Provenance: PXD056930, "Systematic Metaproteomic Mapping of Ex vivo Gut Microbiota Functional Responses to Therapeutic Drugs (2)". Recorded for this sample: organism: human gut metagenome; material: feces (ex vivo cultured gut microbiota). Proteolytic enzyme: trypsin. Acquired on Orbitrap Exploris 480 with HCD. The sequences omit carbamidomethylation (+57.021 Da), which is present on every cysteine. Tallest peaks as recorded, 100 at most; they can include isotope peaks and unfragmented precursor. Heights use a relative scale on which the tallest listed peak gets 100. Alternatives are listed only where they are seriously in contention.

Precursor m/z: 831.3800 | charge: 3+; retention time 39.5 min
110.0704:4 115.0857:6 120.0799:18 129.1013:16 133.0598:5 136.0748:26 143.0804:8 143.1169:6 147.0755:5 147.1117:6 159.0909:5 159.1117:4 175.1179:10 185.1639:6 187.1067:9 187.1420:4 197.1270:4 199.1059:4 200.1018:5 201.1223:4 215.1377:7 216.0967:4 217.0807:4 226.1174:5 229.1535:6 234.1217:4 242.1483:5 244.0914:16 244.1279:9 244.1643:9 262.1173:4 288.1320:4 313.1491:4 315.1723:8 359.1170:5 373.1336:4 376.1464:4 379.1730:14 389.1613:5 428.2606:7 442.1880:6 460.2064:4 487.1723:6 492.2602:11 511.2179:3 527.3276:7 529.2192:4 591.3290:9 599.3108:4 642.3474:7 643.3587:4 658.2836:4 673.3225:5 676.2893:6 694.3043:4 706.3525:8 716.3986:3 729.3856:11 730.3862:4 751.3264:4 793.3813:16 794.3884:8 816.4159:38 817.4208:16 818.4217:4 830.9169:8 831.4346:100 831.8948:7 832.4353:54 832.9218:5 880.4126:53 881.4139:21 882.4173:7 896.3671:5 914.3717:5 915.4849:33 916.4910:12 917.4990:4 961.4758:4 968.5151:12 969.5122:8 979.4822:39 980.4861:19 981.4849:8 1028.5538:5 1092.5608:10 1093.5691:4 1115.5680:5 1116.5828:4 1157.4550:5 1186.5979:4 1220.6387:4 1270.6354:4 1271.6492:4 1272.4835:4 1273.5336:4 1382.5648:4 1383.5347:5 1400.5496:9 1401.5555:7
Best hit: AATSESFGYNEDQIVSSDVIGM[+15.9949]R
Posterior probability: 0.99
Molecular formula: C104H162N28O41S | Monoisotopic mass: 2491.1173 Da | Precursor mass error: +0.3 ppm | Explained intensity: 62% | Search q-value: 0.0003 | Precursor neutral mass: 2491.118 Da | Residues the ladder does not order: S4-E5, S6-F7, N10-E11, G21-M22
Peak annotations: 175.1179 = y(1); 379.1730 = y(3); 492.2602 = y(4); 591.3290 = y(5); 706.3525 = y(6); 793.3813 = y(7); 880.4126 = y(8); 979.4822 = y(9); 1092.5608 = y(10); 1220.6387 = y(11); 143.0804 = b(2); 244.1279 = b(3); 460.2064 = b(5); 694.3043 = b(7); 751.3264 = b(8); 914.3717 = b(9); 1157.4550 = b(11); 1272.4835 = b(12); 1400.5496 = b(13); 428.2606 = y(4)-CH4SO; 527.3276 = y(5)-CH4SO; 729.3856 = y(7)-CH4SO; 816.4159 = y(8)-CH4SO; 915.4849 = y(9)-CH4SO; 961.4758 = y(9)-H2O; 1271.6492 = y(12)-CH4SO; 226.1174 = b(3)-H2O; 313.1491 = b(4)-H2O; 442.1880 = b(5)-H2O; 529.2192 = b(6)-H2O; 676.2893 = b(7)-H2O; 896.3671 = b(9)-H2O; 1382.5648 = b(13)-H2O; 1383.5347 = b(13)-NH3; 115.0857 = a(2); 159.1117 = internal VS-CO; 187.1067 = internal VS; 216.0967 = internal NE-CO; 217.0807 = internal SE; 242.1483 = internal QI; 244.0914 = internal NE; 359.1170 = internal NED; 373.1336 = internal EDQ; 389.1613 = internal ATSE; 487.1723 = internal NEDQ; 120.0799 = immonium F; 136.0748 = immonium Y; 730.3862 = y(7)-CH4SO 13C; 794.3884 = y(7) 13C; 817.4208 = y(8)-CH4SO 13C; 818.4217 = y(8)-CH4SO 13C2; 881.4139 = y(8) 13C; 882.4173 = y(8) 13C2; 916.4910 = y(9)-CH4SO 13C; 917.4990 = y(9)-CH4SO 13C2; 980.4861 = y(9) 13C; 981.4849 = y(9) 13C2; 1093.5691 = y(10) 13C; 1401.5555 = b(13) 13C